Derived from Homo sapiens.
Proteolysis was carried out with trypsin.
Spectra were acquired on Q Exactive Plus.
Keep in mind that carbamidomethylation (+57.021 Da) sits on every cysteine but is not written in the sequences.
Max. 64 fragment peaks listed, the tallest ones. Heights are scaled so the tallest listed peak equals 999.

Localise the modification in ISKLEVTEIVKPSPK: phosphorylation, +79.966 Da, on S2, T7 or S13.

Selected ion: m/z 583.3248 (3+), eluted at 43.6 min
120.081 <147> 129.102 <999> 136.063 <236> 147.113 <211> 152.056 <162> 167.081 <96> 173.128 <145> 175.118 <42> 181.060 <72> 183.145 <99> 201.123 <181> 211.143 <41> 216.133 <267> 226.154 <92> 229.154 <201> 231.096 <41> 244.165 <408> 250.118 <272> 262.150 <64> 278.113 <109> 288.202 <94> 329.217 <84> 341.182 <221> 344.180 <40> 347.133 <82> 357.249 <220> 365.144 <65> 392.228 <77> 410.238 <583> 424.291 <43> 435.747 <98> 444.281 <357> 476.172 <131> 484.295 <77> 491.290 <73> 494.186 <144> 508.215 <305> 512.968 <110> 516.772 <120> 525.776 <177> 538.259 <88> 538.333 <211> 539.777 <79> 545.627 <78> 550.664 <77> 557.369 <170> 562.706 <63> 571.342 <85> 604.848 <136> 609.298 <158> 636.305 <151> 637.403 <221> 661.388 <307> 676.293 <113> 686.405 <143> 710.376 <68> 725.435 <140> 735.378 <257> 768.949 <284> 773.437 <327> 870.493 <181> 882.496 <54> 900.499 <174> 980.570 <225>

With the modification at S13, the peptide reads ISKLEVTEIVKPS[Phospho]PK. The ions y_4+ at 508.215, y_6+ at 735.378 and b_8+ at 900.499 fit S13 and not T7. Fits S13, not S2: b_2+ at 201.123, y_4+ at 508.215 and y_6+ at 735.378.

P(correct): 99%
Annotation:
| m/z | ion |
|---|---|
| 129.102 | y_1-H2O+ |
| 147.113 | y_1+ |
| 173.128 | a_2+ |
| 201.123 | b_2+ |
| 216.133 | internal SK |
| 226.154 | y_2-H2O+ |
| 231.096 | internal TE |
| 244.165 | y_2+ |
| 329.217 | b_3+ |
| 344.180 | internal TEI |
| 410.238 | y_4-H3PO4+ |
| 424.291 | b_4-H2O+ |
| 508.215 | y_4+ |
| 538.333 | y_5-H3PO4+ |
| 539.777 | y_9++ |
| 545.627 | y_14+++ |
| 550.664 | p-H3PO4+++ |
| 571.342 | b_5+ |
| 604.848 | y_11-H3PO4++ |
| 636.305 | y_5+ |
| 637.403 | y_6-H3PO4+ |
| 661.388 | y_12-H3PO4++ |
| 710.376 | y_12++ |
| 725.435 | y_13-H3PO4++ |
| 735.378 | y_6+ |
| 768.949 | y_14-H3PO4++ |
| 882.496 | b_8-H2O+ |
| 900.499 | b_8+ |
| 980.570 | y_9-H3PO4+ |